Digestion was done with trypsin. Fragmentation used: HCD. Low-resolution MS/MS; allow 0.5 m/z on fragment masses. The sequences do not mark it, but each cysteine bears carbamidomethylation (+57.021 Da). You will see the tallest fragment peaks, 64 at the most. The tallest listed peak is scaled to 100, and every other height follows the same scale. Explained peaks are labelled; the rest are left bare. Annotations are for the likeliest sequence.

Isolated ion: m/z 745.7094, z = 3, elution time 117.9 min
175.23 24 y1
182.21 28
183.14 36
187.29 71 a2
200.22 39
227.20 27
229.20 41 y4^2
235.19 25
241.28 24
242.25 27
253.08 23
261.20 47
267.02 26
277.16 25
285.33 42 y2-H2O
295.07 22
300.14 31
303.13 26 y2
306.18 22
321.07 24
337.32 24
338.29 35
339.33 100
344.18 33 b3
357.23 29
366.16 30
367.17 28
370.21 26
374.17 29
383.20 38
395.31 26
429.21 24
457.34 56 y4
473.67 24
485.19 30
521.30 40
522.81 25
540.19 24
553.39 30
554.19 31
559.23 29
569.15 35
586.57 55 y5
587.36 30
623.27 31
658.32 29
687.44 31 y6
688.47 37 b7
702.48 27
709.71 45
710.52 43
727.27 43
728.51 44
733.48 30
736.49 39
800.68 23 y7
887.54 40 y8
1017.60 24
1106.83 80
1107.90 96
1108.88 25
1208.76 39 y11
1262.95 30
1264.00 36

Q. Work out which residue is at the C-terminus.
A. Arginine, written R.

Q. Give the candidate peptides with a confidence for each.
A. {"DVESADALIISAYSLTEGPQR": "99%"}

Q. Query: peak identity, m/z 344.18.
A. The peak at m/z 344.18 is the ion b3, which here means the first 3 residues (DVE), charge 1+.